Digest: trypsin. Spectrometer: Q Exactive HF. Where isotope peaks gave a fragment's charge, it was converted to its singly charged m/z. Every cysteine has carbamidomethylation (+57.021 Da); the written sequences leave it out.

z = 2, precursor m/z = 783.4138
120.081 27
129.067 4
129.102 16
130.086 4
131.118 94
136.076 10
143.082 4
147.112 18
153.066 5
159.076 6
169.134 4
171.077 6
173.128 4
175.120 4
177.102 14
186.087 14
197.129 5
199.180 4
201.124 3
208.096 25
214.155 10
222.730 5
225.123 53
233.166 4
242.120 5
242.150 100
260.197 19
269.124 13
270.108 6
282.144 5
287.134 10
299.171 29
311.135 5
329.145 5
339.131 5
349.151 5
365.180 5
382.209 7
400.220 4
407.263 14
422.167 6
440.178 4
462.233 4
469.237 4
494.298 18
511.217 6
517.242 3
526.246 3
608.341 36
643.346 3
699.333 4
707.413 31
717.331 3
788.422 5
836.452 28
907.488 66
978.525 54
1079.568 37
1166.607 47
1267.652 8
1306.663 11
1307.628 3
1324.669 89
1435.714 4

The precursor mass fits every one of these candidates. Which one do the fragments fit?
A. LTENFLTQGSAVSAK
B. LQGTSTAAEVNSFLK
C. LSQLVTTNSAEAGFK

B, sequence LQGTSTAAEVNSFLK. Matched fragment ions of the b and y series: 1 for A, 16 for B and 2 for C.

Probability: 99%
Assignments: b2 at 242.150 | y13 at 1324.669 | y8 at 907.488 | y9 at 978.525 | b2-NH3 at 225.123 | y11 at 1166.607 | y10 at 1079.568 | y5 at 608.341 | y6 at 707.413 | b3 at 299.171 | y7 at 836.452 | imm. F at 120.081 | y2 at 260.197 | y1 at 147.112 | y4 at 494.298 | y1-H2O at 129.102 | y3 at 407.263 | int(QG) at 186.087 | int(QGT-H2O) at 269.124 | y13-H2O at 1306.663 | int(QGT) at 287.134 | a2 at 214.155 | y12 at 1267.652 | b4-H2O at 382.209 | int(GT) at 159.076 | b3-NH3 at 282.144 | int(NSF) at 349.151 | y1-NH3 at 130.086 | int(NSFL) at 462.233 | b4 at 400.220 | int(AA) at 143.082 | y14-NH3 at 1435.714 | b5-H2O at 469.237